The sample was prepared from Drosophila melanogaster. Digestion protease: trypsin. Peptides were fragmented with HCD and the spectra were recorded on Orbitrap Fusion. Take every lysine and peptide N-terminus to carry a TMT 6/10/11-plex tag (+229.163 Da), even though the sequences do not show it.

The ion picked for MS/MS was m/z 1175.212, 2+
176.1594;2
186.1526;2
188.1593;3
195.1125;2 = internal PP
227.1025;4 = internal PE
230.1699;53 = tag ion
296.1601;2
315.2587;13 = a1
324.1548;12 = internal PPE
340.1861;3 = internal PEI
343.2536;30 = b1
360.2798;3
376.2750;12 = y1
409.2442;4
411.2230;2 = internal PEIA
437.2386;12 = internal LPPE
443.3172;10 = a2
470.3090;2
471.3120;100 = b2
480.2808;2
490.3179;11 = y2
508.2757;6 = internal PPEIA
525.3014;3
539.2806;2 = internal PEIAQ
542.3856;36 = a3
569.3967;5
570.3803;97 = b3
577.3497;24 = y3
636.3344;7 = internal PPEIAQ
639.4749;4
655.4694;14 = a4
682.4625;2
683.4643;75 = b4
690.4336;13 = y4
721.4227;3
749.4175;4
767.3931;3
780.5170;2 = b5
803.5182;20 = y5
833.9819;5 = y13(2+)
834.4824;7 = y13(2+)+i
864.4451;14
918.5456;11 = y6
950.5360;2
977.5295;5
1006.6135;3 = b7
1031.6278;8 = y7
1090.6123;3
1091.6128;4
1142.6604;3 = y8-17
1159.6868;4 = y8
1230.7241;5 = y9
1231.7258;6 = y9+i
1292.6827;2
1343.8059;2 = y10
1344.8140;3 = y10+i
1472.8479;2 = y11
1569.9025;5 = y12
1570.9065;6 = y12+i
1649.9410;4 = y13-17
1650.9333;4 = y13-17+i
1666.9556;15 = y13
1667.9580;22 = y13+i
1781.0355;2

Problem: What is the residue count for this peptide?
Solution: 17 residues long.

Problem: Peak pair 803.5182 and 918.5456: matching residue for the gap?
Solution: Difference 115.0274, in line with aspartate (D) (residue mass 115.0269).

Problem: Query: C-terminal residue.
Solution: K = lysine.

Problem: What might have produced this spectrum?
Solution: LQVLPPEIAQLDLLSNK (firm)

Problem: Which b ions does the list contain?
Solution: b1, b2, b3, b4, b5 and b7.

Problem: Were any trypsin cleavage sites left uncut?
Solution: Zero.